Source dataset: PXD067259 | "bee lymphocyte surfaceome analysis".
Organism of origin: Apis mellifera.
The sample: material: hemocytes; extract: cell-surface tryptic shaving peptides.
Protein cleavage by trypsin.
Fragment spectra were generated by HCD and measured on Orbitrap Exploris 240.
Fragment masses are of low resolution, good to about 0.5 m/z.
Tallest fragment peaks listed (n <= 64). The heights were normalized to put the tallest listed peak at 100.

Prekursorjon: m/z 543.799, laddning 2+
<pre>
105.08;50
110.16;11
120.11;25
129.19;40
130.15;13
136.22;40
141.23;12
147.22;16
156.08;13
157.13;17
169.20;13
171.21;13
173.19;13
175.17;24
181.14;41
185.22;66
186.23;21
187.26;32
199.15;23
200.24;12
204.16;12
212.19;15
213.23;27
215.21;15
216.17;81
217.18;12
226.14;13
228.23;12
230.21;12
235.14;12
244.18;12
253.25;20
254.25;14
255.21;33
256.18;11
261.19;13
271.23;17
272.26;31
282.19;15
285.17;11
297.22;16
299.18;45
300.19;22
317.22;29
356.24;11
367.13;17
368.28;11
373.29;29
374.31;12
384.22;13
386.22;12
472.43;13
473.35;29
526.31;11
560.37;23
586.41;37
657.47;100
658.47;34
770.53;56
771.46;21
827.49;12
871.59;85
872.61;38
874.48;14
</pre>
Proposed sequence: SQTIANVTPR
Estimated confidence: very strong, 99%
PTMs: none
Molecular formula: C45H79N15O16
Monoisotopic mass: 1085.5829 Da
Backbone bonds with an ion: 8 of 9
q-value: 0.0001
Protein: 28S ribosomal protein S35, mitochondrial (551939, A0A7M7R8T2)
Residues: 48-57
Protein's organism: Apis mellifera
Neutral mass: 1085.583 Da
Explained peaks: 157.13 [y1-H2O], 175.17 [y1], 199.15 [b2-NH3], 216.17 [b2], 255.21 [y2-NH3], 272.26 [y2], 299.18 [b3-H2O], 317.22 [b3], 356.24 [y3-NH3], 373.29 [y3], 472.43 [y4], 473.35 [a5], 586.41 [y5], 657.47 [y6], 658.47 [y6 M+1], 770.53 [y7], 771.46 [y7 M+1], 871.59 [y8], 872.61 [y8 M+1]